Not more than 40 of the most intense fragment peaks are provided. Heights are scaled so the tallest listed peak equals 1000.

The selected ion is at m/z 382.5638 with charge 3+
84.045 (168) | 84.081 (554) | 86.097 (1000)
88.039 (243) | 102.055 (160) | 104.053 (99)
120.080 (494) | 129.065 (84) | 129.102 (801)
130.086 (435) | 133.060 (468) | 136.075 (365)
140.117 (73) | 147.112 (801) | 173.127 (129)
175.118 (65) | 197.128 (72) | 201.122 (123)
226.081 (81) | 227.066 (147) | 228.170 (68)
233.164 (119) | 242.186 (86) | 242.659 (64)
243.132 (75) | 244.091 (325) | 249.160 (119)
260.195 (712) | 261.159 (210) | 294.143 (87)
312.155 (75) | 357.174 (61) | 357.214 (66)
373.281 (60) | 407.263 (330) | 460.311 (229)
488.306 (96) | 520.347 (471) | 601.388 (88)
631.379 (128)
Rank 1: VKELSESILK
Reliability: very strong
Lower-ranked matches: none
PTMs: none
Elemental formula: C51H92N12O17
Precursor mass error: -0.7 ppm
Share of listed intensity explained: 52%
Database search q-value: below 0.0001
From protein: Protein GCN20 (GCN20, P43535)
Protein's organism: Saccharomyces cerevisiae
Precursor neutral mass: 1144.670 Da
Residues whose order the peaks leave open: V1-K2, L4-E6
Fragment matches: imm L/I = 86.097; y(1)-H2O = 129.102; y(1) = 147.112; y(2) = 260.195; imm K-NH3 = 84.081; y(1)-NH3 = 130.086; y(4) = 460.311; imm E-H2O = 84.045; imm E = 102.055; y(2)-H2O = 242.186; b(2) = 228.170; b(3) = 357.214; y(3) = 373.281

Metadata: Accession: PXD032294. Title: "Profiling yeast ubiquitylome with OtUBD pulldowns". Sample: Saccharomyces cerevisiae. Enzyme used for proteolysis: trypsin. Recorded on Q Exactive.